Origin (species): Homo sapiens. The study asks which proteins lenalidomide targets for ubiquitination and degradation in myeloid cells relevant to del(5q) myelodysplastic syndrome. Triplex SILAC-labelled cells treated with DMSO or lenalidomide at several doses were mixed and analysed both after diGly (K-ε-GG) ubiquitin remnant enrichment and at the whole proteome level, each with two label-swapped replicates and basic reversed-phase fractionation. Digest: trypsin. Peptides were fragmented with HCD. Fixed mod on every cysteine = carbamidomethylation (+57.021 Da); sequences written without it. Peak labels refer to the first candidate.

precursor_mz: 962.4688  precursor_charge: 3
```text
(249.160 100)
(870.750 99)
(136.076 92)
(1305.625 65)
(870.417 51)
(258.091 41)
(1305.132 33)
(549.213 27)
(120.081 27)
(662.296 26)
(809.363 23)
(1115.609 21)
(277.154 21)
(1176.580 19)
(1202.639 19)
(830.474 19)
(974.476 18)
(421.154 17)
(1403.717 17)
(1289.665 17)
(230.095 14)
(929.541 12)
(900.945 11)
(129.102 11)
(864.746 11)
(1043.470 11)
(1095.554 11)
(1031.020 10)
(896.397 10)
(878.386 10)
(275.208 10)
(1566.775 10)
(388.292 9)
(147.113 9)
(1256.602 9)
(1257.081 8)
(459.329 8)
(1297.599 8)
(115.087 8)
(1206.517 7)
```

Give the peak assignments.
- immonium F, 120.081
- y1-H2O, 129.102
- immonium Y, 136.076
- y1, 147.113
- PC-CO internal, 230.095
- a2, 249.160
- PC internal, 258.091
- y2, 275.208
- b2, 277.154
- y3, 388.292
- PCY internal, 421.154
- y4, 459.329
- PCYQ internal, 549.213
- PCYQL internal, 662.296
- PCYQLF internal, 809.363
- y7, 830.474
- y22^3, 870.417
- y22^3 iso1, 870.750
- y16^2, 900.945
- y8, 929.541
- y17^2, 974.476
- y18^2, 1031.020
- y10, 1115.609
- y20^2, 1176.580
- y11, 1202.639
- y21^2, 1256.602
- y12, 1289.665
- y22^2, 1305.132
- y22^2 iso1, 1305.625
- y13, 1403.717
- y14, 1566.775

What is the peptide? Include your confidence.
YIPCYQLFSFYNSSGEVNEQALKK
P(correct): 99%
Other contenders: none in contention